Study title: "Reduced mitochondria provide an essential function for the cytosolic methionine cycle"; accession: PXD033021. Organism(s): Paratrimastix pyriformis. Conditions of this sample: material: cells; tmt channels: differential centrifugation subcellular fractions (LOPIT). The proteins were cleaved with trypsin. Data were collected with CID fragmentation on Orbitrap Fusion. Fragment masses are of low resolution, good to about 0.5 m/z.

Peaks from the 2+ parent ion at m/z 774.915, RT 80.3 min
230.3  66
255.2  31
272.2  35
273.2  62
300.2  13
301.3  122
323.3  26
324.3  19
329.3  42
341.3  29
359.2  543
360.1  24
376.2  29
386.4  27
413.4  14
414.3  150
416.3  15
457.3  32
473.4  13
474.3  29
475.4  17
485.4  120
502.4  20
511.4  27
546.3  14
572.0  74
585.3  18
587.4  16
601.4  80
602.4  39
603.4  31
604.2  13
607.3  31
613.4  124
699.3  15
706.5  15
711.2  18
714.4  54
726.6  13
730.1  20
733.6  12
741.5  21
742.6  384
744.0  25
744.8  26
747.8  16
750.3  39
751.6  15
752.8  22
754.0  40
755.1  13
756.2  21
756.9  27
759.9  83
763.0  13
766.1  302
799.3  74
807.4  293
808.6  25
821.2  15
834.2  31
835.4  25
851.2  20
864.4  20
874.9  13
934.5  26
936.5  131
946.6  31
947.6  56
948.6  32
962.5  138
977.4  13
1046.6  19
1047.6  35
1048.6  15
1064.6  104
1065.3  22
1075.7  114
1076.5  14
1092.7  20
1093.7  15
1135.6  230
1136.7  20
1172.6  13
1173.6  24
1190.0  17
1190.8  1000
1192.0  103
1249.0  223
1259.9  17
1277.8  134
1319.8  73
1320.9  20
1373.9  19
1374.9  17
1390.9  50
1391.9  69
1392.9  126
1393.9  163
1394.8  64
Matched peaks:
- y2 +PR, 272.2
- y3 +S, 359.2
- y4 +D, 474.3
- y5 +L, 587.4
- y7 +GY, 807.4
- y8 +E, 936.5
- y9 +Q, 1064.6
- y10 +A, 1135.6
- b1 +(+229.16)-A, 301.3
- b2 +L, 414.3
- b3 +A, 485.4
- b4 +Q, 613.4
- b5 +E, 742.6
- b7 +GY, 962.5
- b8 +L, 1075.7
- b9 +D, 1190.8
- b10 +S, 1277.8
- y2-NH3, 255.2
- y3-H2O, 341.3
- y9-NH3, 1047.6
- b9-NH3, 1173.6
- a1, 273.2
- a2, 386.4
- a5, 714.4
- a7, 934.5
- prec-H2O 2+, 766.1
- y3 isotope, 360.1
- y9-NH3 isotope, 1048.6
- b8 isotope, 1076.5
- y10 isotope, 1136.7
- b9 isotope, 1192.0
Candidate: (+229.16)-ALAQEGYLDSPR [very high, 99%]
Modified residues: a TMT 6/10/11-plex tag on the N-terminus; Theoretical neutral mass: 1547.8147 Da; Bonds covered: 9 of 11; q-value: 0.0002; Source protein: Protein kinase domain-containing protein (PAPYR_478, A0ABQ8UTN7); Position in protein: 308-319; Species: Paratrimastix pyriformis; Residues the ladder does not order: G6-Y7, P11-R12